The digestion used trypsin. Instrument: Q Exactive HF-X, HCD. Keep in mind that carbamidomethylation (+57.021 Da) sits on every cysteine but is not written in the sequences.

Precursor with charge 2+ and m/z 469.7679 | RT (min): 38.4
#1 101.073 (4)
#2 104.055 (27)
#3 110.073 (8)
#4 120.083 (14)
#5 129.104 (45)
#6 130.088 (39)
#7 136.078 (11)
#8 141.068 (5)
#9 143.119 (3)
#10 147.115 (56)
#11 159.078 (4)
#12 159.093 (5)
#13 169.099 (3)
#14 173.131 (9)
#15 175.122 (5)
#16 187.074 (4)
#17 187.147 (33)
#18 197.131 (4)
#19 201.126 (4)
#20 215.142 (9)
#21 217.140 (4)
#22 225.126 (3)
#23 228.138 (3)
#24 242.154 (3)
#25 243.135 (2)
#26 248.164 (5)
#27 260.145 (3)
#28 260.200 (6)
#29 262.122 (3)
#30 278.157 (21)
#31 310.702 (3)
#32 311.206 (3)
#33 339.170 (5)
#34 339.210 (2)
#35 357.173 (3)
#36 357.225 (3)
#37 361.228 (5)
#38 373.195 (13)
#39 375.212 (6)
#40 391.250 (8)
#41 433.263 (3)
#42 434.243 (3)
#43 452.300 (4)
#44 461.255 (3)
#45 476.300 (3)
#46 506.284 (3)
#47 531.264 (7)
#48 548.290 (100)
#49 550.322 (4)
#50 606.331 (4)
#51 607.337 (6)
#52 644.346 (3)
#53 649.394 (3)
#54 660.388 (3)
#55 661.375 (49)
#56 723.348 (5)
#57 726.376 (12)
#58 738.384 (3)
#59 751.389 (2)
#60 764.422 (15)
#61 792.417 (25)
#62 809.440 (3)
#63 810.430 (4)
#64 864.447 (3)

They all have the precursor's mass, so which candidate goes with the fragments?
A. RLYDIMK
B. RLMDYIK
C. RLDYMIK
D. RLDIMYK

Final answer: A, RLYDIMK. Matched b and y ions stand at 6 for A, 3 for B, 4 for C and 2 for D.

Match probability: 85%
Assigned peaks:
548.290 → b4
147.115 → y1
661.375 → b5
129.104 → y1-H2O
130.088 → y1-NH3
104.055 → imm(M)
792.417 → b6
278.157 → y2
764.422 → a6
136.078 → imm(Y)
531.264 → b4-NH3
260.145 → y2-H2O
433.263 → b3
644.346 → b5-NH3
461.255 → precursor-NH3++